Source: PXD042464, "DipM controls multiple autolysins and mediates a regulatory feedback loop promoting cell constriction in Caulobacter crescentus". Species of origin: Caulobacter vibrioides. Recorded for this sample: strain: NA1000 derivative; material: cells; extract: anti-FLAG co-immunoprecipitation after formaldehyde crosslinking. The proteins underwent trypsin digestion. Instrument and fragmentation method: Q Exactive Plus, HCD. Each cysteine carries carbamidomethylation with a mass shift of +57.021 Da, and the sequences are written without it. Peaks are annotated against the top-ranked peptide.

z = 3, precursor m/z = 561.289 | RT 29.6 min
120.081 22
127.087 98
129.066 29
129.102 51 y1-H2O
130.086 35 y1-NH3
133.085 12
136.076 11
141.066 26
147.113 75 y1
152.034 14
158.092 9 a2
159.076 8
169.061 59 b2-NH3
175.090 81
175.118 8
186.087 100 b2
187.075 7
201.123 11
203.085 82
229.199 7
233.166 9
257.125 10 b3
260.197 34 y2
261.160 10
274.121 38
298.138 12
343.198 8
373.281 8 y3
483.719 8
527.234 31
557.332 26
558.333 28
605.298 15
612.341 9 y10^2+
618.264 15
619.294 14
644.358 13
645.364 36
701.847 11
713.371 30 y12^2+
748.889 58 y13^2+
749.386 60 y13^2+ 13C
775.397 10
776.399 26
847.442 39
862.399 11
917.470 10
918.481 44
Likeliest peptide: GQASDIERHAEDIIK 90%
Elemental formula: C70H116N22O26; Matched intensity: 39%; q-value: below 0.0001; From protein: ATP-dependent Clp protease proteolytic subunit (clpP, B8GX16); Residues: 139-153; Species: Caulobacter vibrioides; Observed mass: 1680.845 Da